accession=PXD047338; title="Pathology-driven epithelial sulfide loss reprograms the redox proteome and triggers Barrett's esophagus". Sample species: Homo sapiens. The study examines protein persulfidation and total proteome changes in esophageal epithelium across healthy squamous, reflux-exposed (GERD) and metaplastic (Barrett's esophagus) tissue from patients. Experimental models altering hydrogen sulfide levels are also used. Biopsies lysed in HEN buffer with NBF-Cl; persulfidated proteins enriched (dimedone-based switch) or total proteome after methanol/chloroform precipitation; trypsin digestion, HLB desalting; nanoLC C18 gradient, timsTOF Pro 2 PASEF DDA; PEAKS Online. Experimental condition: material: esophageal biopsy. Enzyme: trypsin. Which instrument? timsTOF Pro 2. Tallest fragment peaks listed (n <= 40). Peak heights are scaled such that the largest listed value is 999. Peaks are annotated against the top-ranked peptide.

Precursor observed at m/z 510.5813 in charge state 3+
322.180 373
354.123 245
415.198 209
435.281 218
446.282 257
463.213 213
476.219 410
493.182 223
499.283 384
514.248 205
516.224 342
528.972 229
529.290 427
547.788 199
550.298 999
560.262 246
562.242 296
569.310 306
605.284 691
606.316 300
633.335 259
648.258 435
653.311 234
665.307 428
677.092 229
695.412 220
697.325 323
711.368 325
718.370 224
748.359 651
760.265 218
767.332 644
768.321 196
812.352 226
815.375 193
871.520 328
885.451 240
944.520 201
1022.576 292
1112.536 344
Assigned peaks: {"y2": 322.180, "y4": 550.298, "y5": 697.325, "y6": 812.352, "b5": 605.284, "b6": 718.370, "y6-CH4SO": 748.359, "b7-H2O": 815.375}
Call: AKFEELN[Deamidated]M[Oxidation]DLFR
Est. probability: 0.70
Lower-ranked matches: AKFEELNM[Oxidation]DLFR isolated at M+1 (0.05)
The extra dalton could be deamidation or an isotope peak.
Measured neutral mass: 1528.722 Da